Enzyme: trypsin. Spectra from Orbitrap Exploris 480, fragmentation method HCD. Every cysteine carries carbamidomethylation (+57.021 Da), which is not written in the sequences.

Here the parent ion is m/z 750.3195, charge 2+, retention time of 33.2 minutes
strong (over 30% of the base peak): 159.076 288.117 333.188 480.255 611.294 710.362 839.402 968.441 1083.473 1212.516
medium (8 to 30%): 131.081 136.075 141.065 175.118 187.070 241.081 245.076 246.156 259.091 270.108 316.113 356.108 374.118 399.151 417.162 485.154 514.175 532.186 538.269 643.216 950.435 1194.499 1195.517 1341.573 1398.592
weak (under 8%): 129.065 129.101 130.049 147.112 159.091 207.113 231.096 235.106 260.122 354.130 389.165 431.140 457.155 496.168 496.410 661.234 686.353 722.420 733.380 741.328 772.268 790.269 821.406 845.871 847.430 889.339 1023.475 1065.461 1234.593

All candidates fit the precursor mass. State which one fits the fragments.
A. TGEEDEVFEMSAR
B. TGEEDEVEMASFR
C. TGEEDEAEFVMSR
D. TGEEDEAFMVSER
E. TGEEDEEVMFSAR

Answer: E
b and y ions matched: 14 for A, 15 for B, 12 for C, 12 for D and 18 for E.

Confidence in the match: 0.99
Peak annotations:
- y1, 175.12
- y2, 246.16
- y3, 333.19
- y4, 480.26
- y5, 611.29
- y6, 710.36
- y7, 839.40
- y8, 968.44
- y9, 1083.47
- y10, 1212.52
- y12, 1398.59
- b2, 159.08
- b3, 288.12
- b4, 417.16
- b5, 532.19
- b6, 661.23
- b7, 790.27
- b8, 889.34
- y8-H2O, 950.44
- y9-H2O, 1065.46
- y10-H2O, 1194.50
- b2-H2O, 141.07
- b3-H2O, 270.11
- b4-H2O, 399.15
- b5-H2O, 514.18
- b6-H2O, 643.22
- b7-H2O, 772.27
- a2, 131.08
- a3, 260.12
- a4, 389.17
- internal GE, 187.07
- internal FS-CO, 207.11
- internal EE-CO, 231.10
- internal FS, 235.11
- internal EE-H2O, 241.08
- internal ED, 245.08
- internal EE, 259.09
- internal GEE, 316.11
- internal EED-H2O, 356.11
- internal EED, 374.12
- internal GEED, 431.14